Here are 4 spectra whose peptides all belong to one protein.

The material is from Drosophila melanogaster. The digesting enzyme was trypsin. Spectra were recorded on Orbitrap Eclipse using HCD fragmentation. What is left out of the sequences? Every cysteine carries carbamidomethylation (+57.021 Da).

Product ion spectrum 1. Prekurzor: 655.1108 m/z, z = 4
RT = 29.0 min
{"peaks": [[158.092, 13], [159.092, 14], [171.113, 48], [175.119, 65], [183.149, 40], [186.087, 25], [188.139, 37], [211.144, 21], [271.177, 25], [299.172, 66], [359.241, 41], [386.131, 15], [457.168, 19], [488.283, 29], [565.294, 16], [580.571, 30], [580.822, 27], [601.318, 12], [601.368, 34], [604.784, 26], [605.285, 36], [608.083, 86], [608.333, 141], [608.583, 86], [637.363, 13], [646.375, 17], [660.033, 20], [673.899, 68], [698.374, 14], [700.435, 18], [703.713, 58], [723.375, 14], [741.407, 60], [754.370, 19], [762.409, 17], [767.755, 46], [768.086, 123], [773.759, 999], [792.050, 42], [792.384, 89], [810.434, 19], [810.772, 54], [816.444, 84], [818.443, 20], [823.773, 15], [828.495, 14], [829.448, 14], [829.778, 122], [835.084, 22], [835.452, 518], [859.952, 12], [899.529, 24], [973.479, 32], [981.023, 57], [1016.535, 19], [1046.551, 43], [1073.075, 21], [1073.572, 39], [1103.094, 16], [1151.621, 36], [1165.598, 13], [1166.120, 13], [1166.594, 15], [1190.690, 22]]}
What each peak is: {"158.09": "y1-NH3", "171.11": "b2", "175.12": "y1", "183.15": "PI-CO internal", "186.09": "GQ internal", "211.14": "PI internal", "271.18": "a3", "299.17": "b3", "359.24": "y3", "488.28": "y4", "580.57": "y20⁴⁺", "580.82": "y20⁴⁺ 13C", "601.37": "y5", "660.03": "y17³⁺", "673.90": "y11²⁺", "700.44": "y6", "703.71": "y18³⁺", "741.41": "y19³⁺", "773.76": "y20³⁺", "816.44": "y21³⁺", "818.44": "y14²⁺", "828.50": "y7", "835.45": "y22³⁺", "859.95": "b15²⁺", "899.53": "y8", "981.02": "y17-NH3²⁺", "1046.55": "y18-NH3²⁺", "1103.09": "y19-NH3²⁺", "1151.62": "y20-NH3²⁺", "1190.69": "y10"}
Peptide matches: {"IGQPIMSVRSSDRYKAQVIEALR": "99%"}

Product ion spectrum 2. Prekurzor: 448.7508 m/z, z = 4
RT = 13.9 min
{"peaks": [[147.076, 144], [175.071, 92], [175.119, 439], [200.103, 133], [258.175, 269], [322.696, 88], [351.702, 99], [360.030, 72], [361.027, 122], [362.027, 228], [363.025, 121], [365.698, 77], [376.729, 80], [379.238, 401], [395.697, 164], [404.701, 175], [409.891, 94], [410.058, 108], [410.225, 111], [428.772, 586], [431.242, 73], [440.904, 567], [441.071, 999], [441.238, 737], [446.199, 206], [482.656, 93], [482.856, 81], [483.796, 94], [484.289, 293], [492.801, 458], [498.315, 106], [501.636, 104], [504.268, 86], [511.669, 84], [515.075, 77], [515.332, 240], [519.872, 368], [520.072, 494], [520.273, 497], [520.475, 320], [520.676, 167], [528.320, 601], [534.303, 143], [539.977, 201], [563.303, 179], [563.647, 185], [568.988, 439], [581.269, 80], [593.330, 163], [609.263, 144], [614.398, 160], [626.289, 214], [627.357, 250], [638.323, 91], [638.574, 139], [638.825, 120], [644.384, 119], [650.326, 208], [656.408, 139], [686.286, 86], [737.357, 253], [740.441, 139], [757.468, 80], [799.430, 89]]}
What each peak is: {"147.08": "a2", "175.07": "b2", "175.12": "y1", "200.10": "AQ internal", "258.18": "y4²⁺", "322.70": "y5²⁺", "379.24": "y6²⁺", "395.70": "b7-H2O²⁺", "404.70": "b7²⁺", "428.77": "y7²⁺", "446.20": "b4", "483.80": "y8-H2O²⁺", "484.29": "y8-NH3²⁺", "492.80": "y8²⁺", "498.32": "y4-NH3", "501.64": "y12³⁺", "528.32": "y9²⁺", "539.98": "y13³⁺", "568.99": "y14³⁺", "581.27": "a5", "609.26": "b5", "627.36": "y5-NH3", "644.38": "y5", "737.36": "b6", "740.44": "y6-NH3", "757.47": "y6"}
Peptide matches: {"SSDRYKAQVIEALRR": "99%"}

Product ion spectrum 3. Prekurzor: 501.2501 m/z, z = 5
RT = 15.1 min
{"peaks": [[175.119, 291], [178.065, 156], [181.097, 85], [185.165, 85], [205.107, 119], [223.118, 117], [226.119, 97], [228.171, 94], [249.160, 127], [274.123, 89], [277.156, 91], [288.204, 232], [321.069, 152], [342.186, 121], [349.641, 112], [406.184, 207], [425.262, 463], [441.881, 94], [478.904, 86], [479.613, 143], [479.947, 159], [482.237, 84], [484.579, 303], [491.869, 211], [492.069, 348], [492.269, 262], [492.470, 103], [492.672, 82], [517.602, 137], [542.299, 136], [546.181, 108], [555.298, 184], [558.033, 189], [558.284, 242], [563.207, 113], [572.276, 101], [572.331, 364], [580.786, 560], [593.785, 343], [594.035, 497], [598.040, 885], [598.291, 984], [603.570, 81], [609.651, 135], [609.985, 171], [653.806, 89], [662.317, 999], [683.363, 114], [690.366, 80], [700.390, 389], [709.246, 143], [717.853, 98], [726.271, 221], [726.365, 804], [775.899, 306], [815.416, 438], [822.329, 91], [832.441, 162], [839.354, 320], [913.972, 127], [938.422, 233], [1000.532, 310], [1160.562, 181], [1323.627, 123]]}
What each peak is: {"175.12": "y1", "228.17": "VK internal", "249.16": "YL-CO internal", "274.12": "b2", "277.16": "YL internal", "288.20": "y2", "321.07": "CC internal", "342.19": "y5-NH3²⁺", "425.26": "y3", "441.88": "y10³⁺", "484.58": "y11³⁺", "517.60": "y12³⁺", "555.30": "y13³⁺", "563.21": "CCNK internal", "572.28": "y9-NH3²⁺", "572.33": "y4", "580.79": "y9²⁺", "609.65": "y14³⁺", "609.99": "y14³⁺ 13C", "653.81": "y10-NH3²⁺", "662.32": "y10²⁺", "683.36": "y5-NH3", "690.37": "y16³⁺", "700.39": "y5", "717.85": "y11-NH3²⁺", "726.37": "y11²⁺", "775.90": "y12²⁺", "815.42": "y6", "822.33": "b6-NH3", "832.44": "y13²⁺", "839.35": "b6", "913.97": "y14²⁺", "1000.53": "y8", "1160.56": "y9", "1323.63": "y10"}
Peptide matches: {"ICCNKYLVKYCGKDQFHIR": "99%"}

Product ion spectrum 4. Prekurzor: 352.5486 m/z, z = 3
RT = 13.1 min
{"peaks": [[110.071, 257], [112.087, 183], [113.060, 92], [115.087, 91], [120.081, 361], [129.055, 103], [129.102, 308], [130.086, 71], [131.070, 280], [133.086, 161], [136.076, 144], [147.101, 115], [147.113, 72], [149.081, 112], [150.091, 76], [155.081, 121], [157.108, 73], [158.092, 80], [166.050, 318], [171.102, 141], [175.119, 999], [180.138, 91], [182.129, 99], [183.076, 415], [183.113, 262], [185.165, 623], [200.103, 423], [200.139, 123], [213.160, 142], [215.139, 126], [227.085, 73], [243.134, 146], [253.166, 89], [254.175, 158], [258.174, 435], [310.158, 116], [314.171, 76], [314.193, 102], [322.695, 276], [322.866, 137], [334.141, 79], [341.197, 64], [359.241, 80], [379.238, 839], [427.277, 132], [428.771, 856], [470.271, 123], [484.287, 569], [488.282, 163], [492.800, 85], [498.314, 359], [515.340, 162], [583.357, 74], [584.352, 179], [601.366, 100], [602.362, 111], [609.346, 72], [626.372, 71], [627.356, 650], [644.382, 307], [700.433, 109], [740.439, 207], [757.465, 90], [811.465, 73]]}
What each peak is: {"112.09": "imm. R-NH3", "157.11": "y1-H2O", "158.09": "y1-NH3", "175.12": "y1", "183.08": "b2-NH3", "185.17": "VI-CO internal", "200.10": "b2", "213.16": "VI internal", "215.14": "IE-CO internal", "243.13": "IE internal", "258.17": "y4²⁺", "314.17": "IEA internal", "314.19": "y2-NH3", "322.70": "y5²⁺", "379.24": "y6²⁺", "427.28": "y3-NH3", "428.77": "y7²⁺", "470.27": "EALR internal", "484.29": "y8-NH3²⁺", "492.80": "y8²⁺", "498.31": "y4-NH3", "515.34": "y4", "626.37": "y5-H2O", "627.36": "y5-NH3", "644.38": "y5", "740.44": "y6-NH3", "757.47": "y6"}
Peptide matches: {"AQVIEALRR": "99%"}

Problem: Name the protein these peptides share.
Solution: Large ribosomal subunit protein uL16 (RpL10, O61231).

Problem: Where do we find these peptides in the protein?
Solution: ICCNKYLVKYCGKDQFHIR (70-88), IGQPIMSVRSSDRYKAQVIEALR (131-153), SSDRYKAQVIEALRR (140-154), AQVIEALRR (146-154).

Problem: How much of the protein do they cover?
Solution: Of 218 residues, they cover 43 (20%).